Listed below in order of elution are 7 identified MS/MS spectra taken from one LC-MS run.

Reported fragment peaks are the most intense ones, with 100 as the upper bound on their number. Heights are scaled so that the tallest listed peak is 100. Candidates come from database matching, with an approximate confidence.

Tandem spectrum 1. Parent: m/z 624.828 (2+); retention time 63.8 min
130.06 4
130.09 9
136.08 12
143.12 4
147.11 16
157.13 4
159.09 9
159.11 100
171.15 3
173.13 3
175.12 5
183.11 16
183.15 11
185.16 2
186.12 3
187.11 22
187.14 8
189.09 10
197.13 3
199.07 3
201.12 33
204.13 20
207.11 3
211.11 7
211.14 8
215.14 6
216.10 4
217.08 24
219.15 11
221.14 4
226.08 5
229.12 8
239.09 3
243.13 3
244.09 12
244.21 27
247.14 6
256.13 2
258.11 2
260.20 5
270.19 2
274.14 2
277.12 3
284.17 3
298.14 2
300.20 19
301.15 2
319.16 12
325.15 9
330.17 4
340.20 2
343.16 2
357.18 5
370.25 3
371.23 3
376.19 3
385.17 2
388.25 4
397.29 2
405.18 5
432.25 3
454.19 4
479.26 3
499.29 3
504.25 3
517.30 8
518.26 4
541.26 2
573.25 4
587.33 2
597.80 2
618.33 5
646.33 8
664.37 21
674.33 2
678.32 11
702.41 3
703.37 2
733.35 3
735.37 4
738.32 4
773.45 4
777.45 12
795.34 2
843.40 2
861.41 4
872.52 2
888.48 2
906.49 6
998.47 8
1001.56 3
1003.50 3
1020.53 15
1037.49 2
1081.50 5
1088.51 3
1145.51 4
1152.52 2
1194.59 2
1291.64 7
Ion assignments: y(1)-NH3 at 130.09 | y(1) at 147.11 | a(2) at 201.12 | b(2)-H2O at 211.11 | b(2) at 229.12 | y(2) at 260.20 | b(3)-H2O at 325.15 | b(3) at 343.16 | int. NEL at 357.18 | y(3)-H2O at 370.25 | y(3)-NH3 at 371.23 | y(3) at 388.25 | int. FEQ at 405.18 | b(4)-H2O at 454.19 | y(4)-H2O at 499.29 | int. NELF at 504.25 | y(4) at 517.30 | int. LFEQ at 518.26 | y(5) at 664.37 | y(6) at 777.45 | b(7)-H2O at 843.40 | y(7)-H2O at 888.48 | y(7) at 906.49 | y(8)-NH3 at 1003.50 | y(8) at 1020.53
Possible sequences:
1. EVNELFEQIK (near certain)
Protein: Signal recognition particle subunit SRP54 (SRP54, O15821)

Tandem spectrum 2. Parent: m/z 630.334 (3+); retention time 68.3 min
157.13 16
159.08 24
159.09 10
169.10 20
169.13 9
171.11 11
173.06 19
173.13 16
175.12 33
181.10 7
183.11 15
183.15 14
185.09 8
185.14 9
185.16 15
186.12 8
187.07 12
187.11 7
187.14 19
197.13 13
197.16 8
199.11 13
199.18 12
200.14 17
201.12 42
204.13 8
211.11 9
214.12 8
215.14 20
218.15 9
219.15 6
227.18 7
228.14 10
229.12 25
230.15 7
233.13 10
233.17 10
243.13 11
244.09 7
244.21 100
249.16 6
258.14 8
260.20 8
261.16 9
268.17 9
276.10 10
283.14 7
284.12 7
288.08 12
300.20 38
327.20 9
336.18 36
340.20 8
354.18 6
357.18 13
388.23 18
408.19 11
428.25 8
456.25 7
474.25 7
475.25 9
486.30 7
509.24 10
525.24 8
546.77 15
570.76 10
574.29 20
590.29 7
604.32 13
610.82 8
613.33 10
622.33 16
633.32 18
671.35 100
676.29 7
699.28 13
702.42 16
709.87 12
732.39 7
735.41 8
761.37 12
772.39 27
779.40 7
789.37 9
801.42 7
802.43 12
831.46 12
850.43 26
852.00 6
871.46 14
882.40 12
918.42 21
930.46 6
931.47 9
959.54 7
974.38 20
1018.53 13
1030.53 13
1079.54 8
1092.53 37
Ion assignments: a(2) at 233.17 | y(2)-NH3 at 258.14 | b(2) at 261.16 | int. PAV at 268.17 | int. PGQ at 283.14 | int. DPA at 284.12 | y(6) 2+ at 336.18 | b(3) at 408.19 | b(4) at 509.24 | int. PGQNQ at 525.24 | y(5) at 574.29 | b(5)-H2O at 604.32 | b(5) at 622.33 | y(6) at 671.35 | y(14)-H2O 2+ at 732.39 | b(6) at 735.41 | y(7) at 772.39 | b(7) at 850.43 | y(8) at 871.46 | b(9) at 1018.53
Possible sequences:
1. FLM[+15.9949]TILDPAVTPGQNQK (near certain)
Protein: Protein transport protein SEC23 (EHI_175480, A0A8U0WPJ2)

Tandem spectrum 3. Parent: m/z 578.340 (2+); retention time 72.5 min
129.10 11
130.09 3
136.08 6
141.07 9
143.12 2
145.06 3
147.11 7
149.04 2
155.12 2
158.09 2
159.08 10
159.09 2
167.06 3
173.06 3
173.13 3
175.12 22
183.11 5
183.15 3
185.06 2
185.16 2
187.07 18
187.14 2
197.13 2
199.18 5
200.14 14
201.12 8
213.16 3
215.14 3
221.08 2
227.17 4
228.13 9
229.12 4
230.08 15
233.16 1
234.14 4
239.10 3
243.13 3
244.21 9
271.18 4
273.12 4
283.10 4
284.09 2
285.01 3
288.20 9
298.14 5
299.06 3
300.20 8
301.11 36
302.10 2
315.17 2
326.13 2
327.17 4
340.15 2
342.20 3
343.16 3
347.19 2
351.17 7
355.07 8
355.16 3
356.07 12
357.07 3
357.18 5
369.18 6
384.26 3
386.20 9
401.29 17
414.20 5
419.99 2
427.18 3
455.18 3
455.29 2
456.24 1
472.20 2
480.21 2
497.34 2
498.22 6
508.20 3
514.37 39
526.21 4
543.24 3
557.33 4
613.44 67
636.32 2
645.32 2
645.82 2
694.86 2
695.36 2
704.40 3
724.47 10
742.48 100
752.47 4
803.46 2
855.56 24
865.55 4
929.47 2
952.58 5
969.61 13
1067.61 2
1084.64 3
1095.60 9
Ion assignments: y(1)-NH3 at 158.09 | a(2) at 159.08 | y(1) at 175.12 | int. VI-CO at 185.16 | b(2) at 187.07 | int. IL-CO at 199.18 | int. NL-CO at 200.14 | int. EV-CO at 201.12 | int. VI at 213.16 | int. LE-CO at 215.14 | int. IL at 227.17 | int. NL at 228.13 | int. EV at 229.12 | int. DN at 230.08 | int. LE at 243.13 | y(2)-NH3 at 271.18 | a(3) at 273.12 | b(3)-H2O at 283.10 | b(3)-NH3 at 284.09 | y(2) at 288.20 | b(3) at 301.11 | int. LEV at 342.20 | int. DNL at 343.16 | int. NLE at 357.18 | y(3)-NH3 at 384.26 | a(4) at 386.20 | y(3) at 401.29 | b(4) at 414.20 | int. LEVI at 455.29 | int. NLEV at 456.24 | int. DNLE at 472.20 | y(4)-NH3 at 497.34 | y(4) at 514.37 | b(5)-NH3 at 526.21 | b(5) at 543.24 | y(5) at 613.44 | y(6)-H2O at 724.47 | y(6) at 742.48 | y(7) at 855.56 | y(8)-NH3 at 952.58 | y(8) at 969.61 | y(9)-NH3 at 1067.61 | y(9) at 1084.64
Possible sequences:
1. ADNLEVILLR (near certain)
Protein: Actin-related protein 2/3 complex subunit 4 (EHI_030820, C4LSV0)

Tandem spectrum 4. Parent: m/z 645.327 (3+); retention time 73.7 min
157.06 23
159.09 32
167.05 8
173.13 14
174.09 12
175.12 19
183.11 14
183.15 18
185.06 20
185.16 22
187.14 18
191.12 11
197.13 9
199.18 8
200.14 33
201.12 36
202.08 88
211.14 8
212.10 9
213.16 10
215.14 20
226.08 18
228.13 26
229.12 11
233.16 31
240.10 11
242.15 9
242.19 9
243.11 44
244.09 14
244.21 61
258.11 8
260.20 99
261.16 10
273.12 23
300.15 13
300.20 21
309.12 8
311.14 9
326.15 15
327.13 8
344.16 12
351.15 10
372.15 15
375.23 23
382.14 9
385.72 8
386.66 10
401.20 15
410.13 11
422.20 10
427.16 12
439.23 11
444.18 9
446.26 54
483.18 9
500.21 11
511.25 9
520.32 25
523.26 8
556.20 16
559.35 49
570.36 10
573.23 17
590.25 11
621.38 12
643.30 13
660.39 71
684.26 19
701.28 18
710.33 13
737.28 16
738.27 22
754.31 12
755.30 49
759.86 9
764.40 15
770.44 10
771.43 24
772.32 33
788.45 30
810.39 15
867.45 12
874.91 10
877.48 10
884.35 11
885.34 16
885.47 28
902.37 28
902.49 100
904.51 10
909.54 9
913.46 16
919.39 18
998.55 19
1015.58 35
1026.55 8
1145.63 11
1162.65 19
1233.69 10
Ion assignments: a(2) at 174.09 | b(2)-NH3 at 185.06 | int. TI-CO at 187.14 | int. TI-H2O at 197.13 | int. IN-CO at 200.14 | int. DI-CO at 201.12 | b(2) at 202.08 | int. TI at 215.14 | int. NE-H2O at 226.08 | int. IN at 228.13 | int. DI at 229.12 | int. FI-CO at 233.16 | int. EQ-H2O at 240.10 | y(2)-H2O at 242.19 | int. NQ at 243.11 | int. NE at 244.09 | int. EQ at 258.11 | y(2) at 260.20 | int. FI at 261.16 | b(3) at 273.12 | int. IAD at 300.15 | int. NQT-H2O at 326.15 | int. NQT at 344.16 | int. NEQ at 372.15 | y(3) at 375.23 | y(7)-H2O 2+ at 385.72 | int. TIAD at 401.20 | b(5)-NH3 at 427.16 | b(5) at 444.18 | y(4) at 446.26 | b(6)-NH3 at 556.20 | y(5) at 559.35 | b(6) at 573.23 | y(6) at 660.39 | b(7)-NH3 at 684.26 | b(7) at 701.28 | b(8)-H2O at 754.31 | b(8)-NH3 at 755.30 | y(7)-H2O at 770.44 | y(7)-NH3 at 771.43 | b(8) at 772.32 | y(7) at 788.45 | y(8)-NH3 at 885.47 | b(9)-NH3 at 902.37 | y(8) at 902.49 | b(9) at 919.39 | y(9)-NH3 at 998.55 | y(9) at 1015.58 | y(10)-NH3 at 1145.63 | y(10) at 1162.65 | y(11) at 1233.69
Possible sequences:
1. SNAGNEQAFINQTIADIK (near certain)

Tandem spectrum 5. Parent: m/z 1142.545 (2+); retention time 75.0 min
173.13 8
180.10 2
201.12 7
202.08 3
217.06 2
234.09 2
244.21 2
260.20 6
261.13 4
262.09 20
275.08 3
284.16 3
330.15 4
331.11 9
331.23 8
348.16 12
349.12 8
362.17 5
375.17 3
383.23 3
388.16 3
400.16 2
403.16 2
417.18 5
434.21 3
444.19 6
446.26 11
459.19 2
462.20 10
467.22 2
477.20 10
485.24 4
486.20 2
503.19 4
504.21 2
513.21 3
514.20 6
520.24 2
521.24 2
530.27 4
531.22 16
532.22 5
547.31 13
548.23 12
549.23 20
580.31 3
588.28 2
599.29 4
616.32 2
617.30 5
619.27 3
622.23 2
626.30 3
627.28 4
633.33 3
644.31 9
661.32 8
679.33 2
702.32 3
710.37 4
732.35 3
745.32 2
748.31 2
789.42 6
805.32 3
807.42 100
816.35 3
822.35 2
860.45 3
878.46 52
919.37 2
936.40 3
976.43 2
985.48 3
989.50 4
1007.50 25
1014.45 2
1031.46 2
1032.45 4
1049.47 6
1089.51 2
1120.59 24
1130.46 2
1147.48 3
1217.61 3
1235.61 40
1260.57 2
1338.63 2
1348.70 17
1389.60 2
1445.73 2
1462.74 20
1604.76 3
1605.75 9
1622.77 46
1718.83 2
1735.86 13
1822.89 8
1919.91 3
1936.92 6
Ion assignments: a(2) at 173.13 | b(2) at 201.12 | int. NS at 202.08 | int. M[+15.9949]N-CO at 234.09 | y(2) at 260.20 | int. LM[+15.9949] at 261.13 | int. M[+15.9949]N at 262.09 | int. C[+57.0215]N at 275.08 | b(3)-CH4SO at 284.16 | b(3)-H2O at 330.15 | int. M[+15.9949]NS-H2O at 331.11 | y(3) at 331.23 | b(3) at 348.16 | int. M[+15.9949]NS at 349.12 | int. PYT at 362.17 | int. LM[+15.9949]N at 375.17 | int. IC[+57.0215]N at 388.16 | a(4) at 434.21 | b(4)-H2O at 444.19 | y(4) at 446.26 | b(4) at 462.20 | int. PYTD at 477.20 | b(5)-CH4SO at 485.24 | int. C[+57.0215]NLD at 503.19 | a(5) at 521.24 | b(5)-H2O at 531.22 | y(5) at 547.31 | int. PYTDA at 548.23 | b(5) at 549.23 | b(6)-H2O at 644.31 | int. PYTDAL at 661.32 | y(6) at 710.37 | y(7)-H2O at 789.42 | b(7)-NH3 at 805.32 | y(7) at 807.42 | b(7) at 822.35 | y(8)-H2O at 860.45 | y(8) at 878.46 | b(8)-NH3 at 919.37 | b(8) at 936.40 | b(9)-CH4SO at 985.48 | y(9)-H2O at 989.50 | y(9) at 1007.50 | b(9)-H2O at 1031.46 | b(9)-NH3 at 1032.45 | b(9) at 1049.47 | y(10) at 1120.59 | b(10)-NH3 at 1147.48 | y(11)-H2O at 1217.61 | y(11) at 1235.61 | b(11)-NH3 at 1260.57 | y(12) at 1348.70 | b(12)-NH3 at 1389.60 | y(13)-NH3 at 1445.73 | y(13) at 1462.74 | y(14)-H2O at 1604.76 | y(14)-NH3 at 1605.75 | y(14) at 1622.77 | y(15)-NH3 at 1718.83 | y(15) at 1735.86 | y(16) at 1822.89 | y(17)-NH3 at 1919.91 | y(17) at 1936.92
Possible sequences:
1. SLM[+15.9949]NSIC[+57.0215]NLDLEAPYTDALK (near certain)
Protein: Alpha-1,4 glucan phosphorylase (EHI_138380, C4M3I0)

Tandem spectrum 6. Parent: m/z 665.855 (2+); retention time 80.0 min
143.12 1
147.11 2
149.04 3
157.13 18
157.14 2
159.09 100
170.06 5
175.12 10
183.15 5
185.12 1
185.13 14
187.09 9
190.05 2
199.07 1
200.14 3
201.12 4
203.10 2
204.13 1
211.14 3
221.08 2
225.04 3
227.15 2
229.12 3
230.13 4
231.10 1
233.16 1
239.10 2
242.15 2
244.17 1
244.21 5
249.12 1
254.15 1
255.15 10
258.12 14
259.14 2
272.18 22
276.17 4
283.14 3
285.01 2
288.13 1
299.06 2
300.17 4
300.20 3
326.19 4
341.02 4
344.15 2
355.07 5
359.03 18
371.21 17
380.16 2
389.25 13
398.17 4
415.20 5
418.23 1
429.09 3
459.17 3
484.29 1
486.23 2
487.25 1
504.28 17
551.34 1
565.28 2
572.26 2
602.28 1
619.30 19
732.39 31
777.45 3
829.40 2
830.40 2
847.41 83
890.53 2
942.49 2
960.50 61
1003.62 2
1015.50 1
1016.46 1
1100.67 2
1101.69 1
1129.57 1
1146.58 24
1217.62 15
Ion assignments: a(2) at 157.13 | immonium W at 159.09 | y(1) at 175.12 | b(2) at 185.13 | int. LD-CO at 201.12 | int. LD at 229.12 | int. AW-CO at 230.13 | int. AW at 258.12 | y(2)-NH3 at 259.14 | int. WL-CO at 272.18 | y(2) at 276.17 | int. WL at 300.17 | int. DID at 344.15 | b(3) at 371.21 | y(3) at 389.25 | int. WLD at 415.20 | int. DIDD at 459.17 | b(4) at 484.29 | int. AWLD at 486.23 | y(4)-NH3 at 487.25 | y(4) at 504.28 | y(9)-NH3 2+ at 565.28 | y(5)-NH3 at 602.28 | y(5) at 619.30 | y(6) at 732.39 | y(7)-H2O at 829.40 | y(7)-NH3 at 830.40 | y(7) at 847.41 | y(8)-H2O at 942.49 | y(8) at 960.50 | y(9) at 1146.58 | y(10) at 1217.62
Possible sequences:
1. IAWLDIDDITR (near certain)
Protein: MutT/nudix family protein (EHI_098250, C4LXA8)

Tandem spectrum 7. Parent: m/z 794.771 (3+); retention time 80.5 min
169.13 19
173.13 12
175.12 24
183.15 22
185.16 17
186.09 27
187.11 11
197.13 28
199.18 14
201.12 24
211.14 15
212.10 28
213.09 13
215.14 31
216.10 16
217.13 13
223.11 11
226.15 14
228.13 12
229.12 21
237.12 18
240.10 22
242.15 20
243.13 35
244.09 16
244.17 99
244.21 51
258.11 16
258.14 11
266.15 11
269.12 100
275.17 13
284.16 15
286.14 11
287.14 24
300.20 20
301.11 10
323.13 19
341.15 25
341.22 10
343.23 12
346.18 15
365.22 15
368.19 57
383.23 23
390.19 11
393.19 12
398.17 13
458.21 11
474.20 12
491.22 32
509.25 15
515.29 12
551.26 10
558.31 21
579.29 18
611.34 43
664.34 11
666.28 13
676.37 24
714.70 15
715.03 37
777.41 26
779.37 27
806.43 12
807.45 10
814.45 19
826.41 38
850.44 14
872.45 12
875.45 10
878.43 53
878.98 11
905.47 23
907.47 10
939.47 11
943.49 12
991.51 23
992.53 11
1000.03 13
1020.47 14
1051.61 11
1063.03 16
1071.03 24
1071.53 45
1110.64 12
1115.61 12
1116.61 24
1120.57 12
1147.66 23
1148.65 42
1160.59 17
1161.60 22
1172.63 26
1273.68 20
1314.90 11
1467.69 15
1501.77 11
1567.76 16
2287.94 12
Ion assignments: b(2) at 186.09 | y(2)-H2O at 226.15 | y(2) at 244.17 | int. PVS-H2O at 266.15 | b(3)-H2O at 269.12 | int. PVS at 284.16 | b(3) at 287.14 | y(3) at 343.23 | int. M[+15.9949]VV at 346.18 | b(4)-H2O at 368.19 | int. VPVS at 383.23 | y(10) 2+ at 558.31 | int. PVSVID at 611.34 | y(6) at 676.37 | y(7) at 777.41 | y(8) at 905.47 | y(10)-CH4SO at 1051.61 | y(10) at 1115.61 | y(11) at 1172.63 | y(12) at 1273.68 | y(14) at 1501.77
Possible sequences:
1. NATVPVSVIDLTGPLQTSM[+15.9949]VVPK (near certain)
Protein: Rap-GAP domain-containing protein (EHI_172500, C4MA51)

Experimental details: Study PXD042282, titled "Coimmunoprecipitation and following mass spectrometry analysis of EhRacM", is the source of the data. The biological material was derived from Entamoeba histolytica HM-1:IMSS. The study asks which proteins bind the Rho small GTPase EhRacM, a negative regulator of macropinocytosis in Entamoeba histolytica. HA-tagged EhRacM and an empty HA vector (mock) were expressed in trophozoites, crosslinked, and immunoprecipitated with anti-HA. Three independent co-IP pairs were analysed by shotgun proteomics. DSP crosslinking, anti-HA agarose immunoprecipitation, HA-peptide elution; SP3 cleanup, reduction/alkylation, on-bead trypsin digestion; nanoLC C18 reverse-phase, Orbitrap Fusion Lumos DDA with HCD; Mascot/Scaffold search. The sample: strain: HM-1:IMSS; material: trophozoites; genotype: HA-EhRacM overexpression; treatment: DSP crosslinking; medium: BIS medium; extract: anti-HA co-immunoprecipitation eluate. Digestion enzyme: trypsin. MS used: Orbitrap Fusion Lumos.